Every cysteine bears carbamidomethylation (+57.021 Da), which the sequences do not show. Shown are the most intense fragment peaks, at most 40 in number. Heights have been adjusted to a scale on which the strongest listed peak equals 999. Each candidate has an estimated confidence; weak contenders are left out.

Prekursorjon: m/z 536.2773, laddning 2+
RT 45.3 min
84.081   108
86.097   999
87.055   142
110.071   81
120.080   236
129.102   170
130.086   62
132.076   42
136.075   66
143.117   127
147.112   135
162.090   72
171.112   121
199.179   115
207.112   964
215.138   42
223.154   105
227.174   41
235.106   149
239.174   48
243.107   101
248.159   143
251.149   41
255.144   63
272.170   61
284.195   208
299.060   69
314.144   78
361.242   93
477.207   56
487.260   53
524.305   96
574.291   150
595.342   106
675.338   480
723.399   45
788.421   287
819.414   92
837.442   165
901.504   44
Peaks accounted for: Imm-K-NH3 = 84.081, Imm-L/I = 86.097, Imm-N = 87.055, Imm-F = 120.080, y1-H2O = 129.102, y1-NH3 = 130.086, Imm-Y = 136.075, y1 = 147.112, a2 = 207.112, int LT = 215.138, b2 = 235.106, int NQ = 243.107, y2 = 248.159, int NQA = 314.144, y3 = 361.242, b4 = 477.207, y4 = 524.305, y5 = 595.342, y6 = 723.399, y7 = 837.442
Peptide call: SFNQAYLTK
How sure: very high, 99%
Modified residues: none
Cleavages seen: 7 of 8

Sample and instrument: Source organism: Sparus aurata. Conditions of this sample: material: skin mucus; treatment: hypoxia. The proteins underwent trypsin digestion. The mass spectrometer used for acquisition was Q Exactive.